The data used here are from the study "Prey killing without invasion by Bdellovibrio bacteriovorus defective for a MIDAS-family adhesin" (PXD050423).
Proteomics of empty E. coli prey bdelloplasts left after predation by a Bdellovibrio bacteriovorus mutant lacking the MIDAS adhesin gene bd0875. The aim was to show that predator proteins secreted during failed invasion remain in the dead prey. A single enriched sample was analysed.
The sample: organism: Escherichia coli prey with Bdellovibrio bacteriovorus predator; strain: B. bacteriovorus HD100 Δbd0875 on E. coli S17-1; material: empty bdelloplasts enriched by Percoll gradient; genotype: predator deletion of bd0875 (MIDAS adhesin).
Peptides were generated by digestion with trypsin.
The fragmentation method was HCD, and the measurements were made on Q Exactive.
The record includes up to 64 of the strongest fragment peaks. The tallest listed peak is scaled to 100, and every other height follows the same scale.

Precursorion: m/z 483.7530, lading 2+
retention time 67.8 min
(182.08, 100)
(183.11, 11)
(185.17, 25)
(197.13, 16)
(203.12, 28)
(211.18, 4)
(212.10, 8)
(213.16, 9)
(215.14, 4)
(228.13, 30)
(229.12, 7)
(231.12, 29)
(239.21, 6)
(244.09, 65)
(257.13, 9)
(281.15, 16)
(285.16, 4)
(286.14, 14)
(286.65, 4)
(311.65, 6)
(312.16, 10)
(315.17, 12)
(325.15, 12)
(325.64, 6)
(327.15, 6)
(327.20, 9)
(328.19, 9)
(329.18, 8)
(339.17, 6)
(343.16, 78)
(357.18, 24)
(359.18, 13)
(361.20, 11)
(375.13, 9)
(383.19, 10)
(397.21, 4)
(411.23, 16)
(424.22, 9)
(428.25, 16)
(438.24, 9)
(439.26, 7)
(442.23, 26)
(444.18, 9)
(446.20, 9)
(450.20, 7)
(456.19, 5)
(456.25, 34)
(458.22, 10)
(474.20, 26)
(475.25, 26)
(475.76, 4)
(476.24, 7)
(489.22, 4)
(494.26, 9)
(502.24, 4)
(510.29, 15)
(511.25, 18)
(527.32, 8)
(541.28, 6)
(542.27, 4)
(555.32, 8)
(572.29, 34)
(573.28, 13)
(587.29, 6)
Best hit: VLDGAVMVY [99%]
Modifications: none | Molecular formula: C44H71N9O13S | Monoisotopic mass: 965.4892 Da | Precursor error: +2.3 ppm | Intensity explained: 50% | Bonds covered: 6 of 8 | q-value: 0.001 | Precursor neutral mass: 965.491 Da | Cleavage: one end was not made by the enzyme
Peak labels: 182.08: y1 | 185.17: a2 | 213.16: b2 | 228.13: internal-GAV | 244.09: internal-DGA | 281.15: y2 | 286.14: internal-LDG | 328.19: b3 | 343.16: internal-DGAV | 357.18: internal-LDGA | 359.18: internal-GAVM | 428.25: a5 | 438.24: b5-H2O | 456.25: b5 | 475.25: p-NH3 2+ | 527.32: a6 | 555.32: b6